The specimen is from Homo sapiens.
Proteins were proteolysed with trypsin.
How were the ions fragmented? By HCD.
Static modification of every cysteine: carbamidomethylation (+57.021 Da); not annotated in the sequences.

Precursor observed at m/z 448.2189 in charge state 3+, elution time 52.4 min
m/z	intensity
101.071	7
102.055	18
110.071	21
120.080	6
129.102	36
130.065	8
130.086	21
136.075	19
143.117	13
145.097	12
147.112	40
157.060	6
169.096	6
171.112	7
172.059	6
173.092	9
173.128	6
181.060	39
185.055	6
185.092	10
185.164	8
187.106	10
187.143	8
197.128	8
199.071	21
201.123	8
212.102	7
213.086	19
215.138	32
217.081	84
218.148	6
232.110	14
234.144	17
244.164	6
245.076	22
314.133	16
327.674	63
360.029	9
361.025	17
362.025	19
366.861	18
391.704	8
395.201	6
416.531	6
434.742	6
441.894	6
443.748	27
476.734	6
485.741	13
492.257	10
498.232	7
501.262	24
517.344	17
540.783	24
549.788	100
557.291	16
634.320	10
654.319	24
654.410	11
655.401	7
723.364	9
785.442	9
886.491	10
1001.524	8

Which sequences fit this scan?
{"DEPDTMHTRLK": "very strong, 99%"}

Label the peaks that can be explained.
147.112 y1, 517.344 y4, 785.442 y6, 886.491 y7, 443.748 y7²⁺, 1001.524 y8, 501.262 y8²⁺, 549.788 y9²⁺, 366.861 y9³⁺, 245.076 b2, 129.102 y1-H2O, 130.086 y1-NH3, 434.742 y7-H2O²⁺, 492.257 y8-H2O²⁺, 540.783 y9-H2O²⁺, 217.081 a2, 314.133 a3, 185.092 int PD-CO, 213.086 int PD, 102.055 imm(E), 110.071 imm(H)